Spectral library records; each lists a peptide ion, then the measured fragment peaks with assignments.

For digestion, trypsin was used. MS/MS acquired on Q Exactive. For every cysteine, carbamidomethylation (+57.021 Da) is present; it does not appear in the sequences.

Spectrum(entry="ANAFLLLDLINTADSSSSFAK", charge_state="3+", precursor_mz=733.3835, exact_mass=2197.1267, mass=np.array([102.06, 115.25, 120.08, 127.09, 141.07, 143.08, 155.08, 158.09, 159.07, 169.06, 175.12, 186.09, 199.18, 201.12, 212.10, 212.16, 216.10, 218.15, 219.11, 227.17, 229.12, 233.17, 241.08, 257.12, 259.09, 261.16, 266.11, 290.14, 312.15, 332.19, 342.20, 359.17, 360.15, 361.18, 376.19, 385.18, 417.17, 442.86, 452.25, 455.29, 472.25, 475.19, 492.22, 517.27, 539.28, 591.29, 602.35, 626.31, 629.25, 701.35, 713.34, 720.33, 828.37, 849.37, 873.44, 899.41, 948.43, 949.42, 1000.46, 1049.48, 1053.13, 1097.48, 1106.50, 1114.49, 1177.54, 1688.27, 1861.64, 1885.73, 1979.91, 1996.77, 2006.17, 2195.18]), y=np.array([8, 5, 100, 5, 12, 4, 5, 8, 5, 11, 50, 62, 82, 21, 7, 5, 9, 8, 6, 39, 23, 4, 4, 34, 9, 8, 7, 10, 5, 5, 21, 10, 10, 20, 5, 5, 7, 19, 8, 13, 6, 6, 35, 8, 10, 36, 7, 7, 5, 6, 10, 41, 33, 82, 7, 7, 13, 6, 8, 11, 7, 8, 14, 11, 8, 9, 8, 9, 8, 9, 8, 9]), label=["", "", "imm(F)", "", "", "", "", "a2", "", "b2-NH3", "", "b2", "", "y2-NH3", "", "", "", "y2", "", "", "", "", "", "b3", "", "", "", "", "", "internal AFL", "internal LLD", "", "", "", "", "", "", "", "y4", "internal LLLD", "", "", "y10-NH3²⁺", "b5", "y5", "", "", "y6", "", "", "y7", "", "y8", "", "", "y9", "", "", "y10", "", "", "y11-NH3", "", "y11", "", "", "", "", "", "", "", ""])
Match probability: 99%

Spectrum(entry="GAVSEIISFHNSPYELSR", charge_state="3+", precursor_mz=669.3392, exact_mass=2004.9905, mass=np.array([143.12, 147.11, 159.11, 169.10, 175.12, 183.11, 186.12, 187.11, 189.09, 197.13, 198.92, 199.07, 199.18, 201.12, 215.14, 216.10, 217.08, 221.13, 225.12, 227.18, 228.13, 243.13, 252.11, 256.09, 257.14, 262.15, 275.17, 285.13, 297.16, 298.14, 312.16, 315.17, 316.15, 327.13, 330.17, 339.17, 354.16, 357.18, 363.17, 372.17, 375.24, 390.17, 390.20, 397.25, 426.20, 434.20, 443.25, 444.21, 457.26, 475.15, 485.25, 486.21, 504.28, 512.27, 515.28, 544.23, 546.26, 551.28, 573.24, 599.30, 602.35, 657.32, 659.82, 667.34, 686.33, 689.38, 702.38, 716.85, 747.37, 764.39, 780.40, 786.44, 814.41, 834.41, 842.43, 851.43, 863.40, 864.42, 881.44, 881.93, 928.45, 947.46, 948.45, 965.47, 980.51, 1085.51, 1088.52, 1094.57, 1102.53, 1249.60, 1318.62, 1319.61, 1336.63, 1431.69, 1449.71, 1562.80, 1673.83, 1691.84, 1759.87, 1778.87]), y=np.array([2, 3, 3, 4, 6, 7, 2, 7, 4, 7, 4, 3, 3, 3, 9, 3, 19, 5, 3, 3, 8, 5, 6, 2, 3, 4, 3, 6, 2, 4, 3, 3, 2, 3, 17, 5, 3, 2, 3, 6, 10, 2, 3, 2, 3, 3, 3, 3, 3, 2, 2, 4, 5, 6, 6, 2, 3, 3, 2, 2, 2, 2, 2, 4, 3, 2, 3, 2, 3, 43, 4, 11, 3, 2, 4, 50, 5, 2, 15, 2, 4, 5, 13, 92, 2, 12, 8, 3, 100, 38, 3, 10, 89, 3, 44, 17, 6, 8, 9, 42]), label=["", "", "internal VS-CO", "internal VS-H2O", "y1", "internal IS-H2O", "", "internal VS", "internal SE-CO", "", "", "internal SE-H2O", "internal II-CO", "internal IS", "internal EI-CO", "", "internal SE", "", "internal EI-H2O", "internal II", "b3", "internal EI", "internal HN", "", "internal FH-CO", "y2", "", "internal FH", "b4-H2O", "internal VSE-H2O", "internal SEI-H2O", "b4", "internal VSE", "", "internal SEI", "", "internal SFH-H2O", "", "", "internal SFH", "y3", "internal PYE", "", "", "b5-H2O", "", "internal SEII", "b5", "", "", "internal ISFH", "internal SFHN", "y4", "", "", "", "", "", "", "", "", "", "y11-H2O²⁺", "y5", "", "", "", "y12-NH3²⁺", "y6-NH3", "y6", "", "", "", "y7-NH3", "", "y7", "", "b16-NH3²⁺", "", "", "", "y8-H2O", "y8-NH3", "y8", "", "y9-NH3", "", "", "y9", "y10", "y11-H2O", "y11-NH3", "y11", "y12-H2O", "y12", "y13", "y14-H2O", "y14", "", "y15"])
Match probability: 99%

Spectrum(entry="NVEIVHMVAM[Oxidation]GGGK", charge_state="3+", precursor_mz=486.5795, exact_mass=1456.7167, mass=np.array([101.07, 102.06, 104.05, 110.07, 120.08, 124.08, 127.05, 127.09, 129.07, 129.10, 130.09, 136.08, 141.10, 147.11, 155.08, 158.09, 166.06, 169.10, 173.06, 175.12, 185.16, 186.12, 187.11, 193.10, 197.09, 197.13, 200.14, 201.12, 203.12, 204.13, 209.14, 214.12, 215.14, 217.14, 220.11, 221.09, 225.12, 229.12, 237.13, 241.11, 243.13, 255.14, 257.16, 258.14, 261.15, 266.11, 269.11, 272.17, 274.19, 276.15, 283.14, 301.12, 309.11, 315.14, 316.13, 317.18, 318.18, 324.19, 332.12, 350.16, 350.22, 368.17, 389.24, 401.21, 403.23, 430.20, 439.21, 442.52, 451.26, 461.25, 464.16, 465.21, 472.25, 479.26, 521.26, 536.25, 550.30, 571.32, 575.31, 588.31, 592.29, 614.31, 622.81, 635.32, 637.33, 668.34, 674.38, 691.36, 702.36, 735.32, 752.35, 762.38, 766.35, 839.42, 903.41, 938.49, 1002.49, 1127.59, 1162.60, 1197.72]), y=np.array([27, 14, 12, 86, 18, 4, 9, 39, 5, 42, 14, 87, 37, 22, 7, 3, 12, 28, 6, 13, 5, 100, 8, 70, 9, 8, 3, 4, 2, 14, 6, 10, 33, 5, 3, 3, 3, 7, 16, 2, 14, 2, 3, 6, 9, 3, 14, 5, 18, 7, 6, 2, 4, 3, 5, 7, 21, 6, 2, 3, 6, 9, 2, 16, 5, 2, 3, 3, 3, 10, 3, 7, 32, 7, 3, 19, 9, 28, 8, 10, 5, 2, 2, 17, 26, 2, 3, 2, 37, 5, 55, 2, 28, 65, 55, 14, 4, 4, 9, 2]), label=["", "imm(E)", "imm(M)", "imm(H)", "", "", "", "", "", "y1-H2O", "y1-NH3", "", "", "y1", "", "", "", "", "", "", "", "a2", "y2-NH3", "", "b2-NH3", "", "", "", "", "y2", "", "b2", "", "", "", "", "", "", "", "", "", "", "", "", "y3", "", "", "", "", "", "", "", "", "", "", "", "y4", "", "", "", "internal IVH", "internal VHM", "", "y5-CH4SO", "", "", "b4-NH3", "", "", "", "", "y5", "y6-CH4SO", "internal EIVH", "", "y6", "", "y7-CH4SO", "", "", "", "", "y12²⁺", "y7", "", "", "", "", "y8-CH4SO", "", "", "", "y8", "y9-CH4SO", "y9", "y10-CH4SO", "y10", "", "", ""])
Match probability: 99%